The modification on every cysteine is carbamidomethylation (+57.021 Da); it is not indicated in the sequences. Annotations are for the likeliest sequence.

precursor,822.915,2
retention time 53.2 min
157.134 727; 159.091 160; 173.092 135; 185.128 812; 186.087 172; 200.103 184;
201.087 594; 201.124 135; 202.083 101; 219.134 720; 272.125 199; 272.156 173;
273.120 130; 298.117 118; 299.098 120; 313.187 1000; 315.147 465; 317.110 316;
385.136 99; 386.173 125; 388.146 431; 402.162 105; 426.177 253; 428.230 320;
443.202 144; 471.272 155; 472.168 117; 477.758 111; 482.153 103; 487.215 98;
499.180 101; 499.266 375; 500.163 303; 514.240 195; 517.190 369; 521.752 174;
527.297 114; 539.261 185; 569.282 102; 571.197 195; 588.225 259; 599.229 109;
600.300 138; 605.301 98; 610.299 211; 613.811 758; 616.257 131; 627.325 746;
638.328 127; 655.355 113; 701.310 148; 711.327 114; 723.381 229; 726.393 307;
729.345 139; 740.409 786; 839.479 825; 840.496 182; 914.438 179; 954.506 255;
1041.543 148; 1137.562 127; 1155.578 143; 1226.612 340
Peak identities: 157.134 a2 | 159.091 imm W | 173.092 internal-AE-CO | 185.128 b2 | 186.087 internal-NA | 200.103 internal-AQ | 201.087 internal-AE | 201.124 y2-H2O | 202.083 internal-SN | 219.134 y2 | 272.125 internal-AEA | 273.120 internal-SNA | 299.098 internal-DSN-H2O | 313.187 b3 | 315.147 internal-QW | 317.110 internal-DSN | 388.146 internal-DSNA | 402.162 internal-SNAE | 428.230 internal-WQL | 443.202 internal-QWQ | 471.272 a4 | 499.266 b4 | 514.240 internal-AQWQ | 527.297 internal-WQLV | 610.299 b5-NH3 | 627.325 b5 | 723.381 b6-NH3 | 740.409 b6 | 839.479 b7 | 954.506 b8 | 1041.543 b9 | 1137.562 b10-H2O | 1155.578 b10 | 1226.612 b11
Matches:
1) IAQWQLVDSNAEALS: 0.99
Modified residues: none; Bond coverage: 11 of 14; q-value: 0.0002; Protein match: Soluble lytic murein transglycosylase SdpA (sdpA, A0A0H3C7P1); Organism: Caulobacter vibrioides; Measured neutral mass: 1643.815 Da; Termini: one end was not made by the enzyme; Stretches of unproven order: I1-A2, E12-A13, L14-S15

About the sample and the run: Taxonomy: Caulobacter vibrioides. Recorded for this sample: strain: NA1000 derivative; material: cells; extract: anti-FLAG co-immunoprecipitation after formaldehyde crosslinking. Digestion enzyme: trypsin. Instrument: Q Exactive Plus (fragmentation by HCD).